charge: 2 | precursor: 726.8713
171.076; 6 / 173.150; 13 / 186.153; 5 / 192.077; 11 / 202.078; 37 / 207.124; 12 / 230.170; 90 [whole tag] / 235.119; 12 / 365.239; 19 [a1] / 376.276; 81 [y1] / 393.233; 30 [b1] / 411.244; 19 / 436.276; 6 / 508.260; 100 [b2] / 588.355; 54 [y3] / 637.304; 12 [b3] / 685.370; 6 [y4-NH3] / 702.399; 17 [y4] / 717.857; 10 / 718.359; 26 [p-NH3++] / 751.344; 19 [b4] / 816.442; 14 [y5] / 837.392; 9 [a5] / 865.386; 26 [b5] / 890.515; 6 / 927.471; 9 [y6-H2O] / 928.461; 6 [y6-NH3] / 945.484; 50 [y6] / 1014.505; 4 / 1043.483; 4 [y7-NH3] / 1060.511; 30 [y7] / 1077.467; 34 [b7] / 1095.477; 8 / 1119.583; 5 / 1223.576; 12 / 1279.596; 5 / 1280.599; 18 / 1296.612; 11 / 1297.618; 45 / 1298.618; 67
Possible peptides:
1) [+229.1629]-YN[+0.9840]ENNPDK[+229.1629] [0.99]
Modified residues: a TMT 6/10/11-plex tag on the N-terminus, deamidation on N2 and a TMT 6/10/11-plex tag on K8; Molecular formula: C57[13C]8H99N13[15N]2O22; Matched intensity: 67%; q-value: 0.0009; Residues whose order the peaks leave open: P6-D7

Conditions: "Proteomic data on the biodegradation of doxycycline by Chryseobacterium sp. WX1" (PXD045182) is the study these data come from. In terms of species, the sample is from Chryseobacterium sp. P567. Recorded for this sample: strain: WX1; material: cells; time: 24 h; medium: doxycycline degradation medium. Protease: trypsin. The mass spectrometer used was Orbitrap Exploris 480, with HCD as the fragmentation method.